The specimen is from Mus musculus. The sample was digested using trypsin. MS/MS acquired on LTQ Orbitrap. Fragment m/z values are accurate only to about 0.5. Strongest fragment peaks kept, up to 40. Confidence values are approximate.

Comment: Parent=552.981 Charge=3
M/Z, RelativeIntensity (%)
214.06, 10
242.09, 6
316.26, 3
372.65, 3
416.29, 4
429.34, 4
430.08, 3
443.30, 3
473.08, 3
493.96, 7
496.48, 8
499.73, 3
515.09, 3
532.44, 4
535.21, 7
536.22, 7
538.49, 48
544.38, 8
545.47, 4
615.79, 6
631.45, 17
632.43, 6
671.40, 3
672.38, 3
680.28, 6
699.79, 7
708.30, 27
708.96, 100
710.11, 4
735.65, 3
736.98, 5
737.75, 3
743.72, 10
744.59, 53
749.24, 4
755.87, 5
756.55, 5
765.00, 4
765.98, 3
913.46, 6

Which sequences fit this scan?
(cam)-LAGEKDELLSQIRK (0.85)

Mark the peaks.
ion	m/z
a2	214.06
b2	242.09
y5²⁺	316.26
y3	416.29
y7²⁺	429.34
y8²⁺	493.96
y4	544.38
y5	631.45
y5 iso1	632.43
b6	671.40
y12²⁺	708.30
y13²⁺	743.72
y6	744.59
b13²⁺	755.87
b8	913.46

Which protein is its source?
Leucine-rich repeat flightless-interacting protein 2 (Lrrfip2, Q91WK0), residues 267 to 280.

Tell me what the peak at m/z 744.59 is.
You are looking at y6 at m/z 744.59, which corresponds to the last 6 residues (LSQIRK), charge 1+.

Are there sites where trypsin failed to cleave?
After K5 and R13; 2 in total.